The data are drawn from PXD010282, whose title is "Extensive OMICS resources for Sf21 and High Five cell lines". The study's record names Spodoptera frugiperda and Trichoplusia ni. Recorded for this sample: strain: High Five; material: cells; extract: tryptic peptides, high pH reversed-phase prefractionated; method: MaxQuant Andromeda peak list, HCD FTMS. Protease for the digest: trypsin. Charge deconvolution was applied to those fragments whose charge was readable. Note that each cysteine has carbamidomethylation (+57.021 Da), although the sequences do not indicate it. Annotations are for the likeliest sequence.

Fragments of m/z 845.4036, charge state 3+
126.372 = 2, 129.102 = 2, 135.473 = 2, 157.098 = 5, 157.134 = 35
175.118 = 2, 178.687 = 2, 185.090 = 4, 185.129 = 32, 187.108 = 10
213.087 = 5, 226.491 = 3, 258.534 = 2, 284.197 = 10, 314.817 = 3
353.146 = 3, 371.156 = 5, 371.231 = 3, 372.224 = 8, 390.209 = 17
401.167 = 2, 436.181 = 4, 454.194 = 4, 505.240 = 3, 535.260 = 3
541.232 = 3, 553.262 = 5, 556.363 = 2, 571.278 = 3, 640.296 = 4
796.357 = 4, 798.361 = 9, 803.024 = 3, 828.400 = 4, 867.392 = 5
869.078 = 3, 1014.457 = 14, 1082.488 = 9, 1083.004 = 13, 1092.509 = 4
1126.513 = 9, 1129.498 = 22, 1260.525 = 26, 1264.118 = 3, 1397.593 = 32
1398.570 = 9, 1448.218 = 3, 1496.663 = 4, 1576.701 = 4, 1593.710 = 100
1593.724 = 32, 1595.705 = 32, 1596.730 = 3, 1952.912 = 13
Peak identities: 175.118 -> y1 | 390.209 -> y3 | 505.240 -> y4 | 796.357 -> y6 | 867.392 -> y7 | 1014.457 -> y8 | 1129.498 -> y9 | 1260.525 -> y10 | 1397.593 -> y11 | 1496.663 -> y12 | 1593.710 -> y13 | 1082.488 -> y19++ | 185.129 -> b2 | 284.197 -> b3 | 371.231 -> b4 | 1576.701 -> y13-NH3 | 157.134 -> a2 | 157.098 -> internal-SP-CO | 185.090 -> internal-SP | 187.108 -> internal-VS | 213.087 -> internal-PD | 371.156 -> internal-PDGT
Putative IDs:
  AIVSPDGTTVPVHMDFAQYDSQR (confidence 0.99)
Modified residues: none | Formula: C110H168N30O37S | Monoisotopic mass: 2533.1907 Da | Error: -0.7 ppm | Cleavages seen: 14 of 22 | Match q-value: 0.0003 | Source protein: Alpha-mannosidase (LOC113499077, A0A7E5W3N8) | Protein positions: 788-810 | Protein's organism: Trichoplusia ni